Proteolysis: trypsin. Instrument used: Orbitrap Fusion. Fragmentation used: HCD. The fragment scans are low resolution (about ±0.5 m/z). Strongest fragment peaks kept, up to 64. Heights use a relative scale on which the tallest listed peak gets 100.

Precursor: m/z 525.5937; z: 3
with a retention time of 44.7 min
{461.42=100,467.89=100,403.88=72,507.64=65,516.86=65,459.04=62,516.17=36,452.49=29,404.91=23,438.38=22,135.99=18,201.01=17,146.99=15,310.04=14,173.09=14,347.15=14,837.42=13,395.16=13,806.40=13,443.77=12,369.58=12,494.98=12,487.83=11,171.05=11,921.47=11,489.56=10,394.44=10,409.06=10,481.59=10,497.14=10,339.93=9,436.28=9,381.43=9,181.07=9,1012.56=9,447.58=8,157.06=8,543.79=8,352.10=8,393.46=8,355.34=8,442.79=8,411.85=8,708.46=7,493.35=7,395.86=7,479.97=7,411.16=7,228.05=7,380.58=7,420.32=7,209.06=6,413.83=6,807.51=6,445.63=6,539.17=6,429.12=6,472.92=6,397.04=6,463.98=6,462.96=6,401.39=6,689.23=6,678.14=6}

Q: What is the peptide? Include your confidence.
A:
#1 PTMAEAHANLASAYK, 99%

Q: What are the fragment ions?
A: 467.89 y4, 135.99 imm Y, 146.99 y1, 310.04 y2, 837.42 y8, 369.58 b7²⁺, 487.83 y9²⁺, 171.05 a2, 181.07 b2-H2O, 493.35 y14³⁺, 539.17 y5

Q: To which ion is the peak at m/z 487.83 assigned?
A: The ion at m/z 487.83 is y9²⁺, corresponding to the last 9 residues (HANLASAYK), charge 2+.

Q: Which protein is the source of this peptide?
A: Probable UDP-N-acetylglucosamine--peptide N-acetylglucosaminyltransferase SEC (SEC, Q9M8Y0), residues 458 to 472 (shared; other genes: 3).